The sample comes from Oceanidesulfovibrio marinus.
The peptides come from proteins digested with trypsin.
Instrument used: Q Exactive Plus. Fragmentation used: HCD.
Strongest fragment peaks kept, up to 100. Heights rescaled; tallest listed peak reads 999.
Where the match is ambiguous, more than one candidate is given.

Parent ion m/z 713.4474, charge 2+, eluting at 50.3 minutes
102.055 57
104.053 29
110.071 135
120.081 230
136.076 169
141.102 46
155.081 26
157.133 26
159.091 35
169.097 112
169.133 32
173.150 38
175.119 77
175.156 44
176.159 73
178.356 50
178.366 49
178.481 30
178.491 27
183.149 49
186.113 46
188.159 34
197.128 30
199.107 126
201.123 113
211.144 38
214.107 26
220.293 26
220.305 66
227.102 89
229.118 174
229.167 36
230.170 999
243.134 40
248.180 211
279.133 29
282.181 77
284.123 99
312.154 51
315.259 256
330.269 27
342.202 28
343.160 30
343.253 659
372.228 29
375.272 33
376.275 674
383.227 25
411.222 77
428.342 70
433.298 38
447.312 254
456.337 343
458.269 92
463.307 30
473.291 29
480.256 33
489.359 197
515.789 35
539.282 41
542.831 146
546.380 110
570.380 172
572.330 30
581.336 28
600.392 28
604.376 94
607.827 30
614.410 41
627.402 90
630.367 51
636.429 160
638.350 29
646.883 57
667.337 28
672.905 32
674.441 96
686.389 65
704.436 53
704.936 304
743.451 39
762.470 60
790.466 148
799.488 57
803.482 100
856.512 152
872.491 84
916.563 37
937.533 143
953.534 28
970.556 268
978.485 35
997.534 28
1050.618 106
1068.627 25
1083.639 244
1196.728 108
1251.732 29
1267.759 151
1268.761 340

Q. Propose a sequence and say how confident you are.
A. (+229.16)-LINGYFLK(+229.16) - secure

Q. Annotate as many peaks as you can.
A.
376.28,y(1) +K(+229.16)
489.36,y(2) +L
636.43,y(3) +F
799.49,y(4) +Y
856.51,y(5) +G
970.56,y(6) +N
1083.64,y(7) +I
343.25,b(1) +(+229.16)-L
456.34,b(2) +I
570.38,b(3) +N
627.40,b(4) +G
790.47,b(5) +Y
937.53,b(6) +F
1050.62,b(7) +L
953.53,y(6)-NH3
315.26,a(1)
428.34,a(2)
762.47,a(5)
704.44,prec-H2O++
704.94,prec-NH3++
120.08,immonium F
136.08,immonium Y
230.17,intact tag

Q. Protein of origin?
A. Formate dehydrogenase-N subunit alpha (fdnG, A0A6P1ZH23), residues 688 to 695.

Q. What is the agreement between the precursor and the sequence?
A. Against the calculated m/z of 713.4471, the error is +0.4 ppm.

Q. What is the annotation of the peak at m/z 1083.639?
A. At m/z 1083.639 the ion is y(7), which denotes the last 7 residues (INGYFLK), charge 1+.